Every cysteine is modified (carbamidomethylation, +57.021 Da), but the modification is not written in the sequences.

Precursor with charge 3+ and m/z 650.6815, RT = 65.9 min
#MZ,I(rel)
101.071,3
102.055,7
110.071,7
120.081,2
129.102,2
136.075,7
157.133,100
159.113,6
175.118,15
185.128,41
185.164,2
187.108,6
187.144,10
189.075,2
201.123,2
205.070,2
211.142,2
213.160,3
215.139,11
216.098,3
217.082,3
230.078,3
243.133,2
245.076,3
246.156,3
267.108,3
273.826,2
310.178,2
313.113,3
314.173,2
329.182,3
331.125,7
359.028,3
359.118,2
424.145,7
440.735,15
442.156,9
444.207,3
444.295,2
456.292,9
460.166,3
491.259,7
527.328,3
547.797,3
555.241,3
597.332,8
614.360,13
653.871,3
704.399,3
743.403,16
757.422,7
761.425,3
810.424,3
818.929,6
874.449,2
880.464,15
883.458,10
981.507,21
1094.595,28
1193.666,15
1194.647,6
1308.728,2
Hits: {"ALEDNTLVLTHESAPLAR": "99%"}
Formula: C84H140N24O29 | Precursor error: +0.4 ppm | Cleavages seen: 15 of 17 | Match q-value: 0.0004
Marked peaks: y1 (175.12); y2 (246.16); y4 (456.29); y5 (527.33); y6 (614.36); y7 (743.40); y8 (880.46); y8(2+) (440.74); y9 (981.51); y9(2+) (491.26); y10 (1094.60); y10(2+) (547.80); y11 (1193.67); y11(2+) (597.33); y12(2+) (653.87); y13(2+) (704.40); y14(2+) (761.43); y15(2+) (818.93); y16(2+) (883.46); b2 (185.13); b3 (314.17); y15-NH3(2+) (810.42); y16-H2O(2+) (874.45); a2 (157.13); LV-CO internal (185.16); TL-CO internal (187.14); PL internal (211.14); LV internal (213.16); TL internal (215.14); NT internal (216.10); ES internal (217.08); DN internal (230.08); LE internal (243.13); ED internal (245.08); HE internal (267.11); DNT-H2O internal (313.11); NTL internal (329.18); DNT internal (331.13); EDN internal (359.12); DNTL internal (444.21); EDNT internal (460.17); immonium E (102.06); immonium H (110.07)

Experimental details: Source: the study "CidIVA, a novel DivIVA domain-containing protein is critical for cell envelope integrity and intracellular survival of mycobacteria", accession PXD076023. Sample details: organism: Mycobacterium smegmatis; material: cell lysate immunoprecipitate; treatment: anti-FLAG pull-down; time: 12 h growth. Digest: trypsin. The spectra come from orbitrap, and fragmentation was by HCD.